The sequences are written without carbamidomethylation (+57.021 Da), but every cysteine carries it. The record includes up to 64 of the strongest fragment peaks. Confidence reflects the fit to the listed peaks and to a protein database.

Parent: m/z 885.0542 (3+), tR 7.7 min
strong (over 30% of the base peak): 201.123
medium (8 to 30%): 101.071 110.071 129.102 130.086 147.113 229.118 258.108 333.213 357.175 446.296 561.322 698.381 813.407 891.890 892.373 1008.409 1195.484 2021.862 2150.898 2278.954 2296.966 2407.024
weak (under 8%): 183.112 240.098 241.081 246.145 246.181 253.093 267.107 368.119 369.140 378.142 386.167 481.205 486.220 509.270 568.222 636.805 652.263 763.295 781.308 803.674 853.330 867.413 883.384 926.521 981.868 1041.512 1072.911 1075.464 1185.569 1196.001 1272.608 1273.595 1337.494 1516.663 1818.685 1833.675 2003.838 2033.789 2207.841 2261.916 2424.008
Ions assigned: y1 +K at 147.11 | y2 +V at 246.18 | y3 +S at 333.21 | y4 +L at 446.30 | y5 +D at 561.32 | y6 +H at 698.38 | y7 +D at 813.41 | y9 +DL at 1041.51 | y11 +GS at 1185.57 | y12 +S at 1272.61 | y12^2 at 636.81 | y14 +ED at 1516.66 | y16^2 +HE at 891.89 | y20 at 2296.97 | b2 +DL at 229.12 | b3 +Q at 357.18 | b4 +E at 486.22 | b13^2 at 763.30 | b19 at 2207.84 | y1-H2O at 129.10 | y1-NH3 at 130.09 | y16-NH3^2 at 883.38 | y18-H2O at 2021.86 | y19-NH3 at 2150.90 | y19-H2O^2 at 1075.46 | y20-H2O at 2278.95 | y21-H2O at 2407.02 | b21-H2O^2 at 1195.48 | a2 at 201.12 | internal QE-H2O at 240.10 | internal DH at 253.09 | internal QE at 258.11 | internal EH at 267.11 | internal DHD at 368.12 | internal QEQ at 386.17 | internal DLDH at 481.21 | imm(Q) at 101.07 | imm(H) at 110.07
ID: DLQEQQEHEEDSGSDLDHDLSVK (high)
Formula: C107H165N31O48; Calculated monoisotopic mass: 2652.1423 Da; Mass error: -0.6 ppm; Bond coverage: 16 of 22; Order taken from the database: D1-L2, Q5-E7, H8-E9, E10-D11, D15-L16

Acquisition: Sample details: material: cells. Proteins were proteolysed with trypsin. Instrument = Orbitrap Fusion Lumos.